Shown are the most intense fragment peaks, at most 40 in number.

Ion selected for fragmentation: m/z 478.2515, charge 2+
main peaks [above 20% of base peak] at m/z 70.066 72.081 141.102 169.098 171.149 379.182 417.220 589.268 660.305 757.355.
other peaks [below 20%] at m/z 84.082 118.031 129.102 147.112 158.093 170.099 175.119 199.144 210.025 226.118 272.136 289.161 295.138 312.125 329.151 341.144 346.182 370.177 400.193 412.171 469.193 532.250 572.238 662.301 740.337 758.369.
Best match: VVPAGDAGNR (99%)
PTMs: none
Calculated mass: 954.4883 Da
Precursor error: +0.2 ppm
Explained intensity: 96%
Protein match: GMP synthase [glutamine-hydrolyzing] (guaA, Q04JQ8)
Species: Streptococcus pneumoniae
Order taken from the database: none
Annotation: imm(P) at 70.07, imm(V) at 72.08, PA-CO internal at 141.10, y1-NH3 at 158.09, PA internal at 169.10, a2 at 171.15, y1 at 175.12, b2 at 199.14, PAG internal at 226.12, y2-NH3 at 272.14, y2 at 289.16, y6²⁺ at 295.14, PAGD internal at 341.14, y3 at 346.18, y8-H2O²⁺ at 370.18, y8²⁺ at 379.18, y4-NH3 at 400.19, y4 at 417.22, y5 at 532.25, y6-NH3 at 572.24, y6 at 589.27, y7 at 660.31, y8-NH3 at 740.34, y8 at 757.36

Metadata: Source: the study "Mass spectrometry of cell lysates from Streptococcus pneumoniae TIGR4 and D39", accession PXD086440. The study's record names Streptococcus pneumoniae TIGR4 and Streptococcus pneumoniae D39. Cell lysates of Streptococcus pneumoniae strains TIGR4, a TIGR4 prp deletion mutant and D39 were fractionated by size-exclusion chromatography to identify an unknown protease. Protein bands from SDS-PAGE of the collected fractions were excised and identified by LC-MS/MS. Recorded for this sample: strain: D39; genotype: wild type; material: cell lysate; extract: size-exclusion fractions 4-5, >10 kDa, SDS-PAGE band. Protease used: trypsin. Spectra were acquired on Q Exactive HF.